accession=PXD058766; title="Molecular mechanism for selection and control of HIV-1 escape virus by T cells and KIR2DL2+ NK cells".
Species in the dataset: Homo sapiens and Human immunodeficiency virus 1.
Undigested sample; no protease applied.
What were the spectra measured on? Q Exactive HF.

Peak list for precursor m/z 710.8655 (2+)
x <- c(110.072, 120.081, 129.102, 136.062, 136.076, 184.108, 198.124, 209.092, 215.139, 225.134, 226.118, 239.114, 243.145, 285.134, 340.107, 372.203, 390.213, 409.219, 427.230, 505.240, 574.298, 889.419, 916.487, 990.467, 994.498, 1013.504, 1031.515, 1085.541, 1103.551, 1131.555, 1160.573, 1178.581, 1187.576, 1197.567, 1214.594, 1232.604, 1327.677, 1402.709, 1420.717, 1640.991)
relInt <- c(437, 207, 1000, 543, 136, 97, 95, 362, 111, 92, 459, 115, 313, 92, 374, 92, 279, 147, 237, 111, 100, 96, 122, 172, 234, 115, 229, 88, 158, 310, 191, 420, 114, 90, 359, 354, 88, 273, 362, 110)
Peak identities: 427.230 = y4 | 574.298 = y5 +F | 916.487 = y8 +TQL | 1031.515 = y9 +D | 1178.581 = y10 +F | 243.145 = b2 +NK | 390.213 = b3 +F | 505.240 = b4 +D | 994.498 = b8 | 1131.555 = b9 +H | 1232.604 = b10 +T | 409.219 = y4-H2O | 1013.504 = y9-H2O | 1160.573 = y10-H2O | 225.134 = b2-H2O | 226.118 = b2-NH3 | 372.203 = b3-H2O | 1214.594 = b10-H2O | 1327.677 = b11-H2O | 1420.717 = precursor | 215.139 = TI internal | 239.114 = HT internal | 285.134 = FH internal | 110.072 = imm. H | 120.081 = imm. F
Putative peptide: NKFDTQLFHTIG - 99%
PTMs: none
Chemical formula: C65H97N17O19
Cleavages seen: 7 of 11
Protein's organism: Homo sapiens
Precursor neutral mass: 1419.716 Da
Stretches of unproven order: N1-K2, T5-L7, I11-G12